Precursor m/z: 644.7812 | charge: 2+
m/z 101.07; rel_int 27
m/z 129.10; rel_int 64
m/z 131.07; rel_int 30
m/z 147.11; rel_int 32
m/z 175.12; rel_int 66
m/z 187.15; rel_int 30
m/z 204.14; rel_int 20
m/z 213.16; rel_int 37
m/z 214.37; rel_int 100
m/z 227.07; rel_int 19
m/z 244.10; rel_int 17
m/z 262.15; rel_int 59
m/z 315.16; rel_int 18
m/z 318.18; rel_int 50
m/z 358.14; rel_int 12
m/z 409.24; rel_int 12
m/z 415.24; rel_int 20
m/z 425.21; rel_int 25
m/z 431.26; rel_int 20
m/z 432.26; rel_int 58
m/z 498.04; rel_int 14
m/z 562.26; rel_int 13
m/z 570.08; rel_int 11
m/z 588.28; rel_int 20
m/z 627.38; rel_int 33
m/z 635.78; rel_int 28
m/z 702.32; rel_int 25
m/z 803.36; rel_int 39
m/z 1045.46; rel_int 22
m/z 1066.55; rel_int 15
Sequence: QDNQTNYYSR
Estimated confidence: almost certain, 99%
Could also be: none found
Modifications: none | Elemental formula: C53H77N17O21 | Precursor mass error: -0.1 ppm | Backbone bonds with an ion: 8 of 9 | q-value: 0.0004 | From protein: Uncharacterized protein (PF3D7_0113200, B9ZSJ1) | Residues: 317-326 | Taxon: Plasmodium falciparum | Precursor neutral mass: 1287.548 Da
Fragment annotation:
a1 101.07
y1 175.12
b2-NH3 227.07
b2 244.10
y2 262.15
b3 358.14
y3 425.21
y4 588.28
precursor-H2O++ 635.78
y5 702.32
y6 803.36
y8 1045.46

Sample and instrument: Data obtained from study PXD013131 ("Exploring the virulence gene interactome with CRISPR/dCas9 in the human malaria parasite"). The sample derives from Plasmodium falciparum 3D7. Conditions of this sample: strain: 3D7. Cleavage enzyme: trypsin. The mass spectrometer used was Q Exactive HF-X, with HCD as the fragmentation method.